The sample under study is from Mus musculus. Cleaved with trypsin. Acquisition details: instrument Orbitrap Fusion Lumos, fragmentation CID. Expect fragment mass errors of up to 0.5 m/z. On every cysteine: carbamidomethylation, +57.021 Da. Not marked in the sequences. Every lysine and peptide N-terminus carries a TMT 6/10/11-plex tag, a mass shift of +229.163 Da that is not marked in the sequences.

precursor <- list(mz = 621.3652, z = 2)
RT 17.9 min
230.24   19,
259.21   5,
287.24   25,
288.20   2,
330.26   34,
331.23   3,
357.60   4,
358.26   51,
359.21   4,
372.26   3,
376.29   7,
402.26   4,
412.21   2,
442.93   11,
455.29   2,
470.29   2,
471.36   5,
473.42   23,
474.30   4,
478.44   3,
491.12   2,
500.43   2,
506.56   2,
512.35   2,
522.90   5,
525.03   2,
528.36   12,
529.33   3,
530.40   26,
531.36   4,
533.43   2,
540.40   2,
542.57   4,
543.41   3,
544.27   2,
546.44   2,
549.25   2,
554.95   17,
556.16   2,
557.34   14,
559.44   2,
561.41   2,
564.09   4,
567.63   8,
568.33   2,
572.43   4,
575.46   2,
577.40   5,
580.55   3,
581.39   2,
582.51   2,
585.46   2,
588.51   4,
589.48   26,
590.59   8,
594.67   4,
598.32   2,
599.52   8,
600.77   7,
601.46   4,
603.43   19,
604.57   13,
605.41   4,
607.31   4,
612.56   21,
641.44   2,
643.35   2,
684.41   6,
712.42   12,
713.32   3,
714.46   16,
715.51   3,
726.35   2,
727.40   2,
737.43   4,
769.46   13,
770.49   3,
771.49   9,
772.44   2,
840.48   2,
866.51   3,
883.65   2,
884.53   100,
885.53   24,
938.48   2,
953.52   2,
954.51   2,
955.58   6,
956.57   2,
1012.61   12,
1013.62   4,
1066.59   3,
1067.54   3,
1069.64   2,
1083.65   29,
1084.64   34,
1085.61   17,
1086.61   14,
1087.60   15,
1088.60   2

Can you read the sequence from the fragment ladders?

The precursor at m/z 621.3652 with charge 2+ has a neutral mass of 1240.716 Da.

We read the y series from the C-terminus, starting from water plus a proton (19.018):
y1 376.29: +357.27 = K(+229.16)
y2 473.42: +97.13 = P
y3 530.40: +56.98 = G
y4 601.46: +71.06 = A
y5 714.46: +113.00 = a mass that would fit L/I
y6 771.49: +57.03 = G
y7 884.53: +113.04 = a mass that would fit L/I
y8 955.58: +71.05 = A
MH+ exceeds the last y ion by 286.14, corresponding to G with the terminal +229.16

The b ions, taken from the N-terminus, build up from a proton (1.007):
b1 287.24: +286.23 = G with the terminal +229.16
b2 358.26: +71.02 = A
b3 471.36: +113.10 = a mass that would fit L/I
b4 528.36: +57.00 = G
b6 712.42: +184.06 = possibly A + L/I, or P + S
b7 769.46: +57.04 = G
b8 866.51: +97.05 = P
Step from the final b ion to the whole peptide (MH+ - H2O): 357.20 = K(+229.16)

So far the sequence reads GA[113.10]G[113.00]AGPK, with masses in place of the unread parts.

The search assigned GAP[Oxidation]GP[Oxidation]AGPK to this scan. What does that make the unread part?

113.10 = P[Oxidation] (calculated 113.048)
113.00 = P[Oxidation] (calculated 113.048)
Its calculated mass is 1240.718 Da, and the precursor gives 1240.716.

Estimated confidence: 0.90
Explained peaks:
  259.21 a1
  287.24 b1
  330.26 a2
  358.26 b2
  376.29 y1
  442.93 y7++
  471.36 b3
  473.42 y2
  474.30 y2 13C
  528.36 b4
  529.33 b4 13C
  530.40 y3
  531.36 y3 13C
  601.46 y4
  612.56 prec-H2O++
  684.41 a6
  712.42 b6
  713.32 b6 13C
  714.46 y5
  715.51 y5 13C
  769.46 b7
  770.49 b7 13C
  771.49 y6
  772.44 y6 13C
  866.51 b8
  884.53 y7
  885.53 y7 13C
  955.58 y8
  956.57 y8 13C